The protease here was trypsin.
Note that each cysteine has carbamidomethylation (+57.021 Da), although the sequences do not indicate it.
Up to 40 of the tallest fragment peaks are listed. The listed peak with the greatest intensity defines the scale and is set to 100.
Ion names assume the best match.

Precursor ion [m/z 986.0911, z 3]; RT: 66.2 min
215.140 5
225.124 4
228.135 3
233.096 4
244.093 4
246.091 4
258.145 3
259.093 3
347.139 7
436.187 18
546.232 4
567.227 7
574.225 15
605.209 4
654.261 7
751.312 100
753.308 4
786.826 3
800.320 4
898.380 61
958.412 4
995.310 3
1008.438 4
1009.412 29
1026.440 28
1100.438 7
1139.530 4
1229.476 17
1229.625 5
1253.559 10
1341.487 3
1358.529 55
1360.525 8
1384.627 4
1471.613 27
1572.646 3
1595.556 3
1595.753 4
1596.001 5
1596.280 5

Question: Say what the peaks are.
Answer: 436.187 is y3+ +CEK, 567.227 is y4+ +M, 654.261 is y5+ +S, 751.312 is y6+ +P, 898.380 is y7+ +F, 1026.440 is y8+ +Q, 1139.530 is y9+ +I, 1253.559 is y10+ +N, 574.225 is b5+, 800.320 is b7+ +PE, 1100.438 is b9+ +WN, 1229.476 is b10+ +E, 1358.529 is b11+ +E, 1471.613 is b12+ +I, 1572.646 is b13+ +T, 786.826 is b13++, 258.145 is y2-H2O+, 1008.438 is y8-H2O+, 1009.412 is y8-NH3+, 1341.487 is b11-NH3+, 546.232 is a5+, 215.140 is int. IT, 228.135 is int. NI, 233.096 is int. TM, 244.093 is int. NE, 246.091 is int. MN, 259.093 is int. EE, 347.139 is int. TMN, 605.209 is int. PSMCE

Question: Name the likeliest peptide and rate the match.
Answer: YGTDHPEWNEEITMNIQFPSMCEK (very high)

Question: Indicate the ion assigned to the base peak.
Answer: At m/z 751.312: y6+, corresponding to the last 6 residues (PSMCEK), charge 1+.

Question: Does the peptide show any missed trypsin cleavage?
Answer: None present.

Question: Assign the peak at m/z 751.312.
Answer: Assignment for m/z 751.312: y6+, i.e. the last 6 residues (PSMCEK), charge 1+.

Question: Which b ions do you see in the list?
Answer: b5, b7, b9, b10, b11, b12 and b13.